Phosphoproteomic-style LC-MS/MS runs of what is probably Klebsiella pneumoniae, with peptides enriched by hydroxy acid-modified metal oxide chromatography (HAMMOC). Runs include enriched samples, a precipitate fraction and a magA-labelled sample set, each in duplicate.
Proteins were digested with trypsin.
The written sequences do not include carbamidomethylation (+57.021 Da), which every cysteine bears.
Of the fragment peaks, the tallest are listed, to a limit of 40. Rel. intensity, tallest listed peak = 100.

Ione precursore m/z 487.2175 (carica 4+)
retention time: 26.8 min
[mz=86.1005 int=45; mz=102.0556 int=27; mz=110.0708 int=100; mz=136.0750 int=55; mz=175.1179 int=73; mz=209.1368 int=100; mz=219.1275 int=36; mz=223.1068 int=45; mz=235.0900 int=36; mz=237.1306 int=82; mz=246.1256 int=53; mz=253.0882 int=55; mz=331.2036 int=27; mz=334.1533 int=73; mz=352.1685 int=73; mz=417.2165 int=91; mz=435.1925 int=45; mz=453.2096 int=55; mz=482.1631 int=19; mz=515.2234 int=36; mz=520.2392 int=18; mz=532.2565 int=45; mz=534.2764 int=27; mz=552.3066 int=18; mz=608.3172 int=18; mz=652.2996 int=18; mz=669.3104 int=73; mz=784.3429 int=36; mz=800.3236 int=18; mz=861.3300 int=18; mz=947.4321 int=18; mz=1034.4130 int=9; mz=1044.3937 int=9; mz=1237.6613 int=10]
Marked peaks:
y(1) +R: 175.12
y(3) +NQ: 417.22
y(4) +D: 532.26
y(5) +H: 669.31
y(6) +D: 784.34
y(7) +Y: 947.43
y(8) +S: 1034.41
b(2) +HV: 237.13
b(3) +D: 352.17
b(4) +T: 453.21
y(4)-NH3: 515.22
y(5)-NH3: 652.30
b(2)-H2O: 219.13
b(3)-H2O: 334.15
b(4)-H2O: 435.19
b(5)-H2O: 534.28
a(2): 209.14
int. DHDN: 482.16
immonium H: 110.07
immonium Y: 136.08
Peptide candidates:
- HVDTVCISSYDHDNQR (very high, 99%)
Modified residues: only the fixed ones
Calculated monoisotopic mass: 1944.8384 Da
Mass error: +1.3 ppm
Intensity explained: 73%
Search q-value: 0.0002